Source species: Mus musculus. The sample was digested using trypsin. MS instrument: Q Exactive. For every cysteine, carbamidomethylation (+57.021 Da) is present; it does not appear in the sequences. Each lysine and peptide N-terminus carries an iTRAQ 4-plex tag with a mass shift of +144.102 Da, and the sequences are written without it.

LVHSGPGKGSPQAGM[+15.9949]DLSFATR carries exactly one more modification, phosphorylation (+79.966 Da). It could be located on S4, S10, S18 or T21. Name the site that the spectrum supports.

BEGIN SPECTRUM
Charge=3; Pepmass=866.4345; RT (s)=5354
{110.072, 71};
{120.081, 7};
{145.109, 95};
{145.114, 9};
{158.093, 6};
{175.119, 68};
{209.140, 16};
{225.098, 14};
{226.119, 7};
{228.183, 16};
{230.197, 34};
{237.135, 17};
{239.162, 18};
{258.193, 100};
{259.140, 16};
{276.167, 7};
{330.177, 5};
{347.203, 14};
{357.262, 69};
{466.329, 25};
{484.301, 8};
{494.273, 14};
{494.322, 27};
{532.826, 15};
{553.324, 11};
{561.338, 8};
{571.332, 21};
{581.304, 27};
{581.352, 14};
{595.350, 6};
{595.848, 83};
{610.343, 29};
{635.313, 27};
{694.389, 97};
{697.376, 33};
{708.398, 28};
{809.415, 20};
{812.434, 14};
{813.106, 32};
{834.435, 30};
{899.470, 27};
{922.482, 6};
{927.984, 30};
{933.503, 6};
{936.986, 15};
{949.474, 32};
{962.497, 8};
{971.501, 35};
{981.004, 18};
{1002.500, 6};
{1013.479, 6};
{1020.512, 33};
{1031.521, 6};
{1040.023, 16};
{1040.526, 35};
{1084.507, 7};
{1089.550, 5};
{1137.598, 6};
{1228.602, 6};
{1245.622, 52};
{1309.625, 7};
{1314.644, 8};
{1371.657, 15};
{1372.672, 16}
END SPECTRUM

Evidence: b8^2+ at 532.826, b9^2+ at 561.338 and b4 at 581.352. Fits S10. Does not fit S4. S10, not S18, is consistent with y5 at 581.304, y6 at 694.389 and y7 at 809.415. Judged by y5 at 581.304, y6 at 694.389 and y7 at 809.415, the fit is to S10 and not to T21. Site = S10; peptide = LVHSGPGKGS[+79.9663]PQAGM[+15.9949]DLSFATR.

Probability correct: 99%
Annotated peaks: {"110.072": "imm H", "120.081": "imm F", "145.109": "tag ion", "158.093": "y1-17", "175.119": "y1", "209.140": "int(VH-28)", "225.098": "int(HS)", "226.119": "int(PQ)", "230.197": "a1", "237.135": "int(VH)", "258.193": "b1", "259.140": "y2-17", "276.167": "y2", "330.177": "y3-17", "347.203": "y3", "357.262": "b2", "466.329": "a3", "484.301": "int(GPGK)", "494.273": "y4", "494.322": "b3", "532.826": "b8^2+", "561.338": "b9^2+", "581.304": "y5", "581.352": "b4", "595.848": "b10-98^2+", "694.389": "y6", "708.398": "b12-98^2+", "809.415": "y7", "949.474": "y9-64", "1013.479": "y9", "1020.512": "y10-64", "1084.507": "y10", "1245.622": "y12-64", "1309.625": "y12"}